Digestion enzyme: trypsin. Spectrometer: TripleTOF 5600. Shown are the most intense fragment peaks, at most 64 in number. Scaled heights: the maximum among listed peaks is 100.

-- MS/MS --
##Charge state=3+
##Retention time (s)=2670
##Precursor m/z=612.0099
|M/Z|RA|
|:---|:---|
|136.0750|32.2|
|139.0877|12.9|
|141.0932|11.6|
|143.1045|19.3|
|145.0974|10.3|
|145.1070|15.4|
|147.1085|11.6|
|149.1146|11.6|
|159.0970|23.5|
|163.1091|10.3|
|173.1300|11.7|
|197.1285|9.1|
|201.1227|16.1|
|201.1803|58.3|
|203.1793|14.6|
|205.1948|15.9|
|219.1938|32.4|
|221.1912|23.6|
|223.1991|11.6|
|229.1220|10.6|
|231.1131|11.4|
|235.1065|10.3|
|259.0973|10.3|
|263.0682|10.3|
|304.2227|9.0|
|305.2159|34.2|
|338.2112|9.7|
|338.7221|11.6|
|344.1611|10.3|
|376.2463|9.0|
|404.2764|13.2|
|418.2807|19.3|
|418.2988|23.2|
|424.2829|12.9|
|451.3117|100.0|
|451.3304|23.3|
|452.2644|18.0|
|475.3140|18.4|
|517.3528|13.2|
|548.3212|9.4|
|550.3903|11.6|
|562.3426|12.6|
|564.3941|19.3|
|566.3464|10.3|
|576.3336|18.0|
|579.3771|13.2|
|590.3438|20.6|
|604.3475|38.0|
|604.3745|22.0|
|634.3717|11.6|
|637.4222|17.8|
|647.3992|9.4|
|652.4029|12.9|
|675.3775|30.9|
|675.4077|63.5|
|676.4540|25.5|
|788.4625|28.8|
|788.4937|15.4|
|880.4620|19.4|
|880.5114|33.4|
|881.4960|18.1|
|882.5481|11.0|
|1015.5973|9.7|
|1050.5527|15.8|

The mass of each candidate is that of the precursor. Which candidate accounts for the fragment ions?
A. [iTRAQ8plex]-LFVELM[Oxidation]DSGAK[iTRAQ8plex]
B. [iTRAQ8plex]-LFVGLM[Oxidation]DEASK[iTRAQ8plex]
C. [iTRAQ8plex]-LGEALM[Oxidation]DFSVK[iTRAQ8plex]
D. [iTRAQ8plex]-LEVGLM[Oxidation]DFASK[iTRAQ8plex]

Selected: C, [iTRAQ8plex]-LGEALM[Oxidation]DFSVK[iTRAQ8plex]. Matched b and y ion counts: 3 for A, 2 for B, 8 for C and 2 for D.

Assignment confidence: 0.99
Ions assigned: 451.3117 y_1, 675.4077 b_4, 305.2159 cleaved tag, 418.2988 b_1, 604.3745 b_3, 475.3140 b_2, 881.4960 y_5-H2O, 637.4222 y_3, 1050.5527 b_7, 788.4937 b_5, 550.3903 y_2